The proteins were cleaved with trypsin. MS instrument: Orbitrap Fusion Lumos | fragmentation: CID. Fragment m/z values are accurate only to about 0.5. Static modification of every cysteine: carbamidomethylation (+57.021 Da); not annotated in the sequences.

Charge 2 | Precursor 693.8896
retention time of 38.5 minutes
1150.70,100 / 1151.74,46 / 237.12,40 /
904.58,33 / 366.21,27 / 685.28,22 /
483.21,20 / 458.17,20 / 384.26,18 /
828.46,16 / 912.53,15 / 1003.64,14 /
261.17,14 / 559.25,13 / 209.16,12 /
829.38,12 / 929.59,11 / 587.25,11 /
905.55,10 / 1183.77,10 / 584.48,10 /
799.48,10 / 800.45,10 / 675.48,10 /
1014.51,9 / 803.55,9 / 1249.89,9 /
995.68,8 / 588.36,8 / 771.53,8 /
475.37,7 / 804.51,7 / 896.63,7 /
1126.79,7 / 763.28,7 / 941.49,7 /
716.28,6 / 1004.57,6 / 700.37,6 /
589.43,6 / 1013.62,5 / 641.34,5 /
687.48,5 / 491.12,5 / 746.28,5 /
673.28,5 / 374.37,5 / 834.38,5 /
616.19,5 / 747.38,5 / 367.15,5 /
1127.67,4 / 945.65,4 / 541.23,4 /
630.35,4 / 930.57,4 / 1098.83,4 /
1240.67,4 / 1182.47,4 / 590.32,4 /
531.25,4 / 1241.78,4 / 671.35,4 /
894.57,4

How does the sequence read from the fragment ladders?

Taking the precursor at m/z 693.8896 with its charge of 2+, we get a neutral mass of 1385.765 Da.

Here is the y series, read from the C-terminus and starting from water plus a proton (19.018):
y(n) 261.17: +242.15 = a gap consistent with E + L/I, or K/Q + N
y(n) 374.37: +113.20 = L/I
y(n) 475.37: +101.00 = T
y(n) 588.36: +112.99 = L/I
y(n) 687.48: +99.12 = V
y(n) 929.59: +242.11 = a gap consistent with E + L/I, or K/Q + N
The gap from the last y ion to the whole peptide (MH+) is 457.18, which corresponds to a stretch of undetermined residues

b series, read from the N-terminus, beginning at a proton (1.007):
b(n) 458.17: +457.16 = a stretch of undetermined residues
b(n) 587.25: +129.08 = E
b(n) 700.37: +113.12 = L/I
b(n) 799.48: +99.11 = V
b(n) 912.53: +113.05 = L/I
b(n) 1013.62: +101.09 = T
b(n) 1183.77: +170.15 = a gap consistent with A + V, or G + L/I
b(n) 1240.67: +56.90 = G
From the final b ion to the full peptide (MH+, water subtracted): 128.09 = K/Q

The complement of y 261.17 lies 57.16 from b 1183.77: G

Result: {457.16}ELVLTLGG(K/Q), incomplete where a mass is shown. L = Leu or Ile.

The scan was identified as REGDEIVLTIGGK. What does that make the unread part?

457.16 = REGD (calculated 457.192)
Its calculated mass is 1385.751 Da, and the precursor gives 1385.765.

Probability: 90%
Peaks accounted for: 261.17 is y3; 374.37 is y4; 458.17 is b4; 475.37 is y5; 559.25 is a5; 587.25 is b5; 588.36 is y6; 687.48 is y7; 700.37 is b6; 799.48 is b7; 894.57 is b8-18; 912.53 is b8; 929.59 is y9; 930.57 is y9 iso1; 1013.62 is b9; 1183.77 is b11; 1240.67 is b12; 1241.78 is b12 iso1